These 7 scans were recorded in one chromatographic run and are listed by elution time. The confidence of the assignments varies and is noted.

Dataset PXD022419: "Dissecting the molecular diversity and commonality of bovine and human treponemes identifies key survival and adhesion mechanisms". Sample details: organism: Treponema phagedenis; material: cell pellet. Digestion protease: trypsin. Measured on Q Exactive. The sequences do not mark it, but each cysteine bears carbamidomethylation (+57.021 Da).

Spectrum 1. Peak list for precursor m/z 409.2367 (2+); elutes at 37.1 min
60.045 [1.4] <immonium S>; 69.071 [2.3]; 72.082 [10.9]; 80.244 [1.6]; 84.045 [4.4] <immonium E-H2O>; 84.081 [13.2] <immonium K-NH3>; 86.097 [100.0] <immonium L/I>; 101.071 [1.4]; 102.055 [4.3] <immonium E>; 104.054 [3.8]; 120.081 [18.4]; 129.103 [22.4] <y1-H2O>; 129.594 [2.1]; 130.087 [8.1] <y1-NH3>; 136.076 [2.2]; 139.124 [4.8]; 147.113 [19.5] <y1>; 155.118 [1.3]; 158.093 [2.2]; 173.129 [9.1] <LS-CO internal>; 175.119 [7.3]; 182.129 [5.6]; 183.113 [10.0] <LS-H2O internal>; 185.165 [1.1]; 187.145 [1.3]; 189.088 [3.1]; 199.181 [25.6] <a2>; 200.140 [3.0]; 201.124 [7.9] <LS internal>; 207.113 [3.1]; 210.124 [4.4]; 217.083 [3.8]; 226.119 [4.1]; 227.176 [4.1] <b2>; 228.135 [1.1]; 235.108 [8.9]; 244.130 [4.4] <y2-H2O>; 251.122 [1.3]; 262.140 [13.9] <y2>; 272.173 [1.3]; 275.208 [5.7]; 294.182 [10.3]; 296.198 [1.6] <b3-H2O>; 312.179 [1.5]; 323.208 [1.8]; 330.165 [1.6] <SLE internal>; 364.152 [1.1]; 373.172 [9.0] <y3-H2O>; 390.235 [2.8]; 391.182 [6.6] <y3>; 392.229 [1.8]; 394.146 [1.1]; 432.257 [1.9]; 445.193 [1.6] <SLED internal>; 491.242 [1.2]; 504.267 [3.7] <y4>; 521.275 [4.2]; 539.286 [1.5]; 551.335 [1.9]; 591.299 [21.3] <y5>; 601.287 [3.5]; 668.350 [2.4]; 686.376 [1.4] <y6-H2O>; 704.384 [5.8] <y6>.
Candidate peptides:
1) LLSLEDK, near certain, 99%
Error: -0.5 ppm; Bonds covered: 6 of 6

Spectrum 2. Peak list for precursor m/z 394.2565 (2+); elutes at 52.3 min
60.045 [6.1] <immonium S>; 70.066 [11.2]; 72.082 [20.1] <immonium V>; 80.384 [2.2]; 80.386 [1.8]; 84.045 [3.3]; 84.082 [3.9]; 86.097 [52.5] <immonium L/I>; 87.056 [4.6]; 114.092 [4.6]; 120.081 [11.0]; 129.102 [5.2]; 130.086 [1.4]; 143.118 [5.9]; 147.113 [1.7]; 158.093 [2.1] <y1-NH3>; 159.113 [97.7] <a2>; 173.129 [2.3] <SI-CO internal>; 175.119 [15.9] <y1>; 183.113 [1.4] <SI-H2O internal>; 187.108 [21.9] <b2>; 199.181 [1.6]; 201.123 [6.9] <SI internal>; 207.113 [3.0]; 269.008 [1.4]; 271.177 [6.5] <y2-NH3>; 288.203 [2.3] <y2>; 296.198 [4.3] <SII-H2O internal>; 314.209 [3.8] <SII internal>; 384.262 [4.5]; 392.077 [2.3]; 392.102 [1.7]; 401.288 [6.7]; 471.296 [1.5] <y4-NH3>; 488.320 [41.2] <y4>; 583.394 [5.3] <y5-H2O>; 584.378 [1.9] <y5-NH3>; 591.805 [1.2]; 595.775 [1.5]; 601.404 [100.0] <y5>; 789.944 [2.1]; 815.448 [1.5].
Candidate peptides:
1) VSIISIR, toss-up, 40%
2) VSISIIR, long shot, 15%
The order of two neighbouring residues is in doubt.

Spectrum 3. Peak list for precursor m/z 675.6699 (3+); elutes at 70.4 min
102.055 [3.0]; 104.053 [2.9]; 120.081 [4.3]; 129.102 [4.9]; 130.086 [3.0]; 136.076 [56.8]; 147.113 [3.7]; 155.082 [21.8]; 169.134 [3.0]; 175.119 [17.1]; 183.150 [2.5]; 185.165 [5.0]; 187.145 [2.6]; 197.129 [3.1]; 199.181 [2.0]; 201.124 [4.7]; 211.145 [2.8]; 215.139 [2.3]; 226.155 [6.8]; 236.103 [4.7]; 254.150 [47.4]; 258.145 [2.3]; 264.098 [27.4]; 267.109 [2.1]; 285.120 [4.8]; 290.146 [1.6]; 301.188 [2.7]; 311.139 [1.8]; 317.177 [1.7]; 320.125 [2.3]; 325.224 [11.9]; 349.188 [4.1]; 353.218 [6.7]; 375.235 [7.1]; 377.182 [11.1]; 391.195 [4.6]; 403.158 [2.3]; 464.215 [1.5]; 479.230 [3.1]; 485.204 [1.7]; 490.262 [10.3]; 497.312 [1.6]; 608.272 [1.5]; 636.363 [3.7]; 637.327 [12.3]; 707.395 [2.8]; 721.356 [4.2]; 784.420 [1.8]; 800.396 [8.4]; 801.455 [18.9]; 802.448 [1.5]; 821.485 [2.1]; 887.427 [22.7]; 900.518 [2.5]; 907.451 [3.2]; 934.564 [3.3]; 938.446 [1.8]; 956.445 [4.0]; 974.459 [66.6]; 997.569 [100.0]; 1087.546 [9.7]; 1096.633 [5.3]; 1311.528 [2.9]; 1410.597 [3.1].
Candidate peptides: unassigned

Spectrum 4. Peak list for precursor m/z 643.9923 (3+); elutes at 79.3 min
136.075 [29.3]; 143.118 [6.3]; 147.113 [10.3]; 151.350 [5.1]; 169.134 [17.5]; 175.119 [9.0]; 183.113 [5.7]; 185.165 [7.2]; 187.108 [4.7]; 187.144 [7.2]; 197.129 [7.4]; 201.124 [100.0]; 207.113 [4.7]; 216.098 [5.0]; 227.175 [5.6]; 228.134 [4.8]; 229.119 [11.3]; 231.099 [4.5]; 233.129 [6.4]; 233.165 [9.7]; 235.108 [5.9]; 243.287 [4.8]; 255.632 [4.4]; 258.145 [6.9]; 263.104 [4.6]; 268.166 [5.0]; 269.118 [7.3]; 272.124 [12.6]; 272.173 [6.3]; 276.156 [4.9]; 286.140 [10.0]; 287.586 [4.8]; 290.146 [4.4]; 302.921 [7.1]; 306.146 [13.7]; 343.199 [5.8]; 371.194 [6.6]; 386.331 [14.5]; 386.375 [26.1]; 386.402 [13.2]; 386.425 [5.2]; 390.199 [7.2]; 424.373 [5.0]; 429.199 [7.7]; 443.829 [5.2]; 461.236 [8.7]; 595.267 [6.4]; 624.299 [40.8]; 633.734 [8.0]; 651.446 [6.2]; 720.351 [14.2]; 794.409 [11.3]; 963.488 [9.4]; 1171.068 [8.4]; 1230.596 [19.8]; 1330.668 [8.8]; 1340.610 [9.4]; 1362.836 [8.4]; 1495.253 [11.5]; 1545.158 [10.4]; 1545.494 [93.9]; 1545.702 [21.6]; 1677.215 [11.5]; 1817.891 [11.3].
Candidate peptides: no reliable match

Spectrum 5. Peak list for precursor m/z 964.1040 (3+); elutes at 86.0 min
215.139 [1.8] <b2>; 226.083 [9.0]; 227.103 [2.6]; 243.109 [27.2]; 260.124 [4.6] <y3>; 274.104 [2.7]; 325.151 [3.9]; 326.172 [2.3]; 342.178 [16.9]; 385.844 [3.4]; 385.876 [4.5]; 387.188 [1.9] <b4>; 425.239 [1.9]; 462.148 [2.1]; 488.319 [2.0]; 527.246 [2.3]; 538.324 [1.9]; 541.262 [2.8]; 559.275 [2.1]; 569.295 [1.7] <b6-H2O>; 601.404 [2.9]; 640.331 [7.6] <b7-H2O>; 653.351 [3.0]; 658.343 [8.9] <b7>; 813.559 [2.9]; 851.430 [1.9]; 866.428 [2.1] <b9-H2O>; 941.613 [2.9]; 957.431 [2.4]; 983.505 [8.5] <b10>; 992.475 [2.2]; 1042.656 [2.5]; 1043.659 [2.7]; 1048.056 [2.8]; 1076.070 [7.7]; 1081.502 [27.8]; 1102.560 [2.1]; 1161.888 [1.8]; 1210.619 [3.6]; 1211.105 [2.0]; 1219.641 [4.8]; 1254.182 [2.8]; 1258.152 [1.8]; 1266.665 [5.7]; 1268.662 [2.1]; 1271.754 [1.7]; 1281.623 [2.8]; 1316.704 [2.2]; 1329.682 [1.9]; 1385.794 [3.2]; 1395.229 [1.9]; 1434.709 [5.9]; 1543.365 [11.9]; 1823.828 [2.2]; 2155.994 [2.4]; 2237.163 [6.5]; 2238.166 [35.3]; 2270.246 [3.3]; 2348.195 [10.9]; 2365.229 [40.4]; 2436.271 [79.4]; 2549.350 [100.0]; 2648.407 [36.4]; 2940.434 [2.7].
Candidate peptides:
1) LTGDVTAPEVVLDSGCFFSGVCSMTSPG, toss-up, 60%

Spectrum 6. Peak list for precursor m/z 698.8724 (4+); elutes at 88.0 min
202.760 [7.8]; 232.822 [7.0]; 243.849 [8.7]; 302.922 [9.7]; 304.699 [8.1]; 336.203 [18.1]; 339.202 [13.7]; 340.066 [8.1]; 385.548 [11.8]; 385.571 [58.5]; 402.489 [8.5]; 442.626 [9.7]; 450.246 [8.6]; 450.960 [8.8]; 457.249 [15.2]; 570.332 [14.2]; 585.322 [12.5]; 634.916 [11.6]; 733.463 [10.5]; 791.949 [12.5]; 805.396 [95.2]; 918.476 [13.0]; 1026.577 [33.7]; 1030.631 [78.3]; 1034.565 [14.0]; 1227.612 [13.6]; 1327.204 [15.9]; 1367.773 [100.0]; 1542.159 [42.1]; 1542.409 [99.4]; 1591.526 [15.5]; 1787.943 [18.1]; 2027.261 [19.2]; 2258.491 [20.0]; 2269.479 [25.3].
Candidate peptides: unassigned

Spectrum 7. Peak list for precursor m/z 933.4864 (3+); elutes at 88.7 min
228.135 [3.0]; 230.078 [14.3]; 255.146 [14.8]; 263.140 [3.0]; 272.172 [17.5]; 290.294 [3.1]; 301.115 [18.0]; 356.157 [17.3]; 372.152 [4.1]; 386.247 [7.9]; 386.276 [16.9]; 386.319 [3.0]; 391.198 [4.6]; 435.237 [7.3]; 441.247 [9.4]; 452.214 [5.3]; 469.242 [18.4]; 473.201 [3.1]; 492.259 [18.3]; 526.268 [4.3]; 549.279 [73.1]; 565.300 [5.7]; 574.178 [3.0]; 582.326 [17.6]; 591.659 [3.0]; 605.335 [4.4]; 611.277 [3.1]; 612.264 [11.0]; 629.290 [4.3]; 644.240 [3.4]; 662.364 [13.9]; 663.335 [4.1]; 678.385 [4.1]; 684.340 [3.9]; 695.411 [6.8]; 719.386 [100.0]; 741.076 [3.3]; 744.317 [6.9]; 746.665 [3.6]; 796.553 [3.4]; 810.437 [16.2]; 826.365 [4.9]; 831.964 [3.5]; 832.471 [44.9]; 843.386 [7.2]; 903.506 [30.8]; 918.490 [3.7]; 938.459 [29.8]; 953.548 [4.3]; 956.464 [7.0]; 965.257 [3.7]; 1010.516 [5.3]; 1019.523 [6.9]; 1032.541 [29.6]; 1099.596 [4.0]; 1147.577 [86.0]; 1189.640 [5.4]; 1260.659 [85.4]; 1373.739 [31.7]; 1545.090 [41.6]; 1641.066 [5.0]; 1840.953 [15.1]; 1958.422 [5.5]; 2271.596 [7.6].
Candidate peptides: no confident match
Several fragments fit a peptide of similar m/z: DNAATGVDVIPSGNILLDEALGIGGYPR [z=3] - b2 = 230.078; y2 = 272.172; b3 = 301.115; b4 = 372.152; y3 = 435.237; b5 = 473.201; y4 = 492.259; y5 = 549.279; b7 = 629.290; y6 = 662.364; y7 = 719.386; b8 = 744.317; y8 = 832.471; b9 = 843.386; y9 = 903.506; b10 = 956.464; y10 = 1032.541; y11 = 1147.577; y12 = 1260.659; y13 = 1373.739